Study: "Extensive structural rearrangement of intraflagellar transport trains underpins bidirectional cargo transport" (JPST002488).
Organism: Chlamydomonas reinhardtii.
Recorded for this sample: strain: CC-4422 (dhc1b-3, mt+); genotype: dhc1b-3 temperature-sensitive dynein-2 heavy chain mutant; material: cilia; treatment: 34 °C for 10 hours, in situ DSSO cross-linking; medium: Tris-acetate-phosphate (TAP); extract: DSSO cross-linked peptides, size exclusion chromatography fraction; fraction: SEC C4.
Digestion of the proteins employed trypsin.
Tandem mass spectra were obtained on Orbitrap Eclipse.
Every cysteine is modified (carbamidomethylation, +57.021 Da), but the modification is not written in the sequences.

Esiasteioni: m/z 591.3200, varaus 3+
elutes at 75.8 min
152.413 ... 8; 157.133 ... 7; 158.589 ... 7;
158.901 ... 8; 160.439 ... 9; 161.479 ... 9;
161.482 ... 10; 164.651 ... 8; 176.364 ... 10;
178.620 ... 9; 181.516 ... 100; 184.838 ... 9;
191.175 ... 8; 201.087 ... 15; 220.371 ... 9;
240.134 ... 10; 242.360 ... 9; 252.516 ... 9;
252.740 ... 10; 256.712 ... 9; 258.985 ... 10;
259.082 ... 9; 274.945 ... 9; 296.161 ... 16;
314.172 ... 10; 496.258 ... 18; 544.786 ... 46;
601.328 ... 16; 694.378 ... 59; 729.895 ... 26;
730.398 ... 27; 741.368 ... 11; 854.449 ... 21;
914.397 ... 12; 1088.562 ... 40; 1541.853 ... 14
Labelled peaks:
- 741.368: y6
- 854.449: y7 +L
- 496.258: y8++ +H
- 1088.562: y9 +P
- 544.786: y9++
- 601.328: y10++ +L
- 694.378: y12++ +SV
- 729.895: y13++ +A
- 201.087: b2 +EA
- 314.172: b3 +L
- 296.161: b3-H2O
- 730.398: y13++ M+1
Potential peptides: {"EALASVLPHLFSNFAR": "99%"}
PTMs: none | Molecular formula: C82H126N22O22 | Theoretical neutral mass: 1770.9417 Da | Bond coverage: 8 of 15 | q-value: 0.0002 | Organism: Chlamydomonas reinhardtii | Neutral mass: 1770.938 Da